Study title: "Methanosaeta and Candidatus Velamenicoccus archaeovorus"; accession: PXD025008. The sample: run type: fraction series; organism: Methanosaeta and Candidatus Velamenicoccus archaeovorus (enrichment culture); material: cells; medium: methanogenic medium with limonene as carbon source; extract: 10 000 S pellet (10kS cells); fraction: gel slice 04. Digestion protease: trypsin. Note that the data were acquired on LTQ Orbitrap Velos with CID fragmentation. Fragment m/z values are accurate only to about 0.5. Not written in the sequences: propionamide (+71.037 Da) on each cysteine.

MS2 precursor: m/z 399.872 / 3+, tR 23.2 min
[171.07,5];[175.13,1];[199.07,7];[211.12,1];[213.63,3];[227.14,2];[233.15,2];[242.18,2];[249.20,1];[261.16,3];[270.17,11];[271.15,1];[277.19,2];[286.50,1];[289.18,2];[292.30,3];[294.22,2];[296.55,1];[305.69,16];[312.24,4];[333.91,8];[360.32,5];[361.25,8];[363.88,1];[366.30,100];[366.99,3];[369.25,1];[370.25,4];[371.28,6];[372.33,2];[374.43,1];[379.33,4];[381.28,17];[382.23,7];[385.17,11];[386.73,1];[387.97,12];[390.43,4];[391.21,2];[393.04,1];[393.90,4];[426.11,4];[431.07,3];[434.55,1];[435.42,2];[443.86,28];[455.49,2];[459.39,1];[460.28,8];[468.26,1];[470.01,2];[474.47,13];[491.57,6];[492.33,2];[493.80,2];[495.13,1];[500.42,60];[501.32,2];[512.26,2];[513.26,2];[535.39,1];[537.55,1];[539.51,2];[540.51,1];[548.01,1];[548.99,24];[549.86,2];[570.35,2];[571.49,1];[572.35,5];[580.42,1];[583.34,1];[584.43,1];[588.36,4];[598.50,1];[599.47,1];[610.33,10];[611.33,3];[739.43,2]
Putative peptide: TPLFEPSHNR
Chance of being right: 99%
Not ruled out: nothing close
Modifications: none
Molecular formula: C53H80N16O16
Calculated mass: 1196.5938 Da
Share of listed intensity explained: 58%
Bonds covered: 6 of 9
Stretches of unproven order: P6-S7, H8-R10
Fragment ions:
y9+++	366.30
y8++	500.42
y7++	443.86
y9++	548.99
y5++	305.69
y5	610.33
y6-H2O++	361.25
b2	199.07
a2	171.07
y6++	370.25
b5	588.36
b3	312.24
y3	426.11
y5 iso1	611.33
b5-H2O	570.35